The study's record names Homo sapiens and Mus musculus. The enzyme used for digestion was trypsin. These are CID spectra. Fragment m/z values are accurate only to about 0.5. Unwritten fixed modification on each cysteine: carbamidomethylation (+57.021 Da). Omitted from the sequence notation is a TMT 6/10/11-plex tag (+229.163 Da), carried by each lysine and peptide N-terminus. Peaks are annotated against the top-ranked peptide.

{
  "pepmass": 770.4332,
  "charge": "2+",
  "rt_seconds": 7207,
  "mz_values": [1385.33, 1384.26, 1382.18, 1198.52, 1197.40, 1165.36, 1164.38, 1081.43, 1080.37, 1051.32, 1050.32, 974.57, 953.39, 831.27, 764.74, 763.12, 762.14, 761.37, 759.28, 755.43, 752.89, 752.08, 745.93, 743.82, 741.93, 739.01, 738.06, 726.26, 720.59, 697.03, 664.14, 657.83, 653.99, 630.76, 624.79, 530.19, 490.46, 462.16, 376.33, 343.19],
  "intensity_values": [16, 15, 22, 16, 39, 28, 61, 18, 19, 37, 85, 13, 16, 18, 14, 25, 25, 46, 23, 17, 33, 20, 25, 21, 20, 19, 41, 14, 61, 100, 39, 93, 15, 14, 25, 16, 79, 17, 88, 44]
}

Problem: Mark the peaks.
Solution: 376.33 y1 +K | 752.08 y4 +FND | 953.39 y6 +NS | 1050.32 y7 +P | 1197.40 y8 +F | 343.19 b1 +L | 490.46 b2 +F | 1164.38 b8 | 462.16 a2 | 761.37 p-H2O(2+) | 1051.32 y7+i | 1165.36 b8+i | 1198.52 y8+i

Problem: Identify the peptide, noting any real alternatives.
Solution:
#1 LFPNSFNDK (confidence 95%)

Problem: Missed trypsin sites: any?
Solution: No missed sites.

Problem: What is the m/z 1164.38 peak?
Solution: The signal at m/z 1164.38 is annotated b8: the first 8 residues (LFPNSFND), charge 1+.

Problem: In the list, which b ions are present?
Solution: b1, b2 and b8.

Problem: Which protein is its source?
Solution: Transformation/transcription domain-associated protein (TRRAP, Q9Y4A5, Homo sapiens), residues 1454 to 1462 (other genes whose proteins hold it: 1).